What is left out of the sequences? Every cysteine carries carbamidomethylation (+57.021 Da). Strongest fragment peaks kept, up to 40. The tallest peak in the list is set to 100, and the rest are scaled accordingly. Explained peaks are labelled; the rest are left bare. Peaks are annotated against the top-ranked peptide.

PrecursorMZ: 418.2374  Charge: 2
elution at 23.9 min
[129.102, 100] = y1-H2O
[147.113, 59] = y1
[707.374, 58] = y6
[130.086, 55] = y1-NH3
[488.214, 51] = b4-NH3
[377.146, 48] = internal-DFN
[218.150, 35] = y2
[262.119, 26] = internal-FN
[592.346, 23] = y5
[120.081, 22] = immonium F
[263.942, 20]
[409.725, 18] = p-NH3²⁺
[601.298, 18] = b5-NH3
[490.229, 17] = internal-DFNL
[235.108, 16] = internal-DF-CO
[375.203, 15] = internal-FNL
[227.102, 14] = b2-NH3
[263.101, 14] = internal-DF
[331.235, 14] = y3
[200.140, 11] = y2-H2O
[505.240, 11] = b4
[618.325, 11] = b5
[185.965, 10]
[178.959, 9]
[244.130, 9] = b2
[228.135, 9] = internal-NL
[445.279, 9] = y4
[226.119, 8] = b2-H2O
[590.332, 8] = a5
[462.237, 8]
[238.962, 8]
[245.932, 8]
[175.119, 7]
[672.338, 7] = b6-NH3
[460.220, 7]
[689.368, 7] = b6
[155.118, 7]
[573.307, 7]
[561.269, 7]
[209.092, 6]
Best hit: KDFNLAK (99%)
Modifications: none
Monoisotopic mass: 834.4600 Da
Explained intensity: 87%
Backbone bonds with an ion: 6 of 6

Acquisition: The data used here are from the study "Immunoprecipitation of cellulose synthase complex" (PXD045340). Derived from Arabidopsis thaliana. Conditions of this sample: material: seedlings; genotype: expressing LTi6b-GFP; treatment: control bait LTi6b-GFP; time: 10 days old; extract: GFP-Trap immunoprecipitation, on-bead trypsin digest. Digestion protease: trypsin. Fragmentation: HCD; instrument: Q Exactive.